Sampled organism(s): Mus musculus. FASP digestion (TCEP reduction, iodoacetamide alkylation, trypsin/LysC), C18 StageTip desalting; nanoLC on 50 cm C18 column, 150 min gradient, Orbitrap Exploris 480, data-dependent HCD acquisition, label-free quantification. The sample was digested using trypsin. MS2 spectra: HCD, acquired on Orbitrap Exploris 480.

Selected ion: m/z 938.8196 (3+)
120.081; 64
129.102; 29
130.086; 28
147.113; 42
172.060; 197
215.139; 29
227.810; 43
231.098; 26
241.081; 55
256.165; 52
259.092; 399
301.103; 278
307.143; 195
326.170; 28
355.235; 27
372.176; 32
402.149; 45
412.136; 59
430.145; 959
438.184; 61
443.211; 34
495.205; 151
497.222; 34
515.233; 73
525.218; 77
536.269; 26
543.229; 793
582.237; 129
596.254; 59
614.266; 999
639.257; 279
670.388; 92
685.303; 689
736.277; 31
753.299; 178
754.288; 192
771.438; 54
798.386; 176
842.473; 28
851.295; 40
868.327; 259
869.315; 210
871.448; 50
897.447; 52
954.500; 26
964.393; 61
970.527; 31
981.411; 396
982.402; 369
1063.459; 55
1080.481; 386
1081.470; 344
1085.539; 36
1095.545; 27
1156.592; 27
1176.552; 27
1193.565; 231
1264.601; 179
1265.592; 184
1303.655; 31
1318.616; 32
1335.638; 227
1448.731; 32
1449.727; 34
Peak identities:
147.113  y1 +K
1095.545  y11
129.102  y1-H2O
130.086  y1-NH3
1085.539  b10-NH3
120.081  immonium F
ID: SATLLYDQPLQVFTAASSSSELLSGTK
Est. probability: 0.55